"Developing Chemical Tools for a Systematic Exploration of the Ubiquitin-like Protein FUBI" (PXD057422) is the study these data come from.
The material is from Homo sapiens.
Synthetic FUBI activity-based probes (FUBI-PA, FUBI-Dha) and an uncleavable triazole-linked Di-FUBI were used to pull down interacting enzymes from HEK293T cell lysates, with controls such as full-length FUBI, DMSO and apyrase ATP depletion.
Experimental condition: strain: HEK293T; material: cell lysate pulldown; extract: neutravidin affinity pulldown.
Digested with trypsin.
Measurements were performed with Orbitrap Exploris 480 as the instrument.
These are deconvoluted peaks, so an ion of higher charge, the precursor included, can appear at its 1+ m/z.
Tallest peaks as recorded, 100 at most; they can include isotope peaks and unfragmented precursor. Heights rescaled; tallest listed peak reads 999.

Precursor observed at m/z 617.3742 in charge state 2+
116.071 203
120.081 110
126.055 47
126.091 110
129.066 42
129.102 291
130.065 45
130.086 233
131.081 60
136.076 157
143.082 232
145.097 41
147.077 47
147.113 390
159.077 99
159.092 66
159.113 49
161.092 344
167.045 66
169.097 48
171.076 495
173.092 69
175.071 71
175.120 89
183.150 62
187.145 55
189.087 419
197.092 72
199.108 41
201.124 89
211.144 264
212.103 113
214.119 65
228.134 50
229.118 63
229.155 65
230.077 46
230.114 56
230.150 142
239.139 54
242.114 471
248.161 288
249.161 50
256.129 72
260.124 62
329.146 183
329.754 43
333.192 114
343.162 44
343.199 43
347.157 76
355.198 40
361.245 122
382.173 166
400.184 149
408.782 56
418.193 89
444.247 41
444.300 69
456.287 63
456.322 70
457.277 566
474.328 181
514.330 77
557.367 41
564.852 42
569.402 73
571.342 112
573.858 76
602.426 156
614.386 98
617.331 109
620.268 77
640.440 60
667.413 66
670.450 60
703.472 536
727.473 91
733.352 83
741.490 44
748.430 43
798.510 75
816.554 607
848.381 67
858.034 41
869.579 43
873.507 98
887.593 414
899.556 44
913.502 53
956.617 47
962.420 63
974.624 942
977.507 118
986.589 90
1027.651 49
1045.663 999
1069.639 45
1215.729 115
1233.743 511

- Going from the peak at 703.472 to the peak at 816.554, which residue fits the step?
  The residue mass of leucine or isoleucine (L/I) is 113.084, which matches the gap of 113.082.

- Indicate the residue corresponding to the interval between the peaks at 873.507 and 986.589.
  gap=113.082; residue=leucine or isoleucine (L/I); residue mass=113.084

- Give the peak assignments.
  129.102 [y1-H2O]; 130.086 [y1-NH3]; 131.081 [int AS-CO]; 145.097 [int TA-CO]; 147.113 [y1]; 159.077 [int AS]; 161.092 [a2]; 171.076 [b2-H2O]; 173.092 [int TA]; 189.087 [b2]; 212.103 [int ASA-H2O]; 230.114 [int ASA]; 230.150 [y2-H2O]; 242.114 [b3-H2O]; 248.161 [y2]; 249.161 [y2 isotope]; 260.124 [b3]; 329.146 [b4-H2O]; 343.199 [int ASAL]; 347.157 [b4]; 361.245 [y3]; 400.184 [b5-H2O]; 408.782 [y7++]; 418.193 [b5]; 444.300 [y8++]; 456.322 [y4-H2O]; 474.328 [y4]; 514.330 [y10-H2O++]; 564.852 [y11-H2O++]; 573.858 [y11++]; 602.426 [y5]; 703.472 [y6]; 816.554 [y7]; 869.579 [y8-H2O]; 873.507 [b9]; 887.593 [y8]; 956.617 [y9-H2O]; 974.624 [y9]; 986.589 [b10]; 1027.651 [y10-H2O]; 1045.663 [y10]; 1233.743 [prec]

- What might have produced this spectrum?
  1. STASALTKLLTK, probability 99%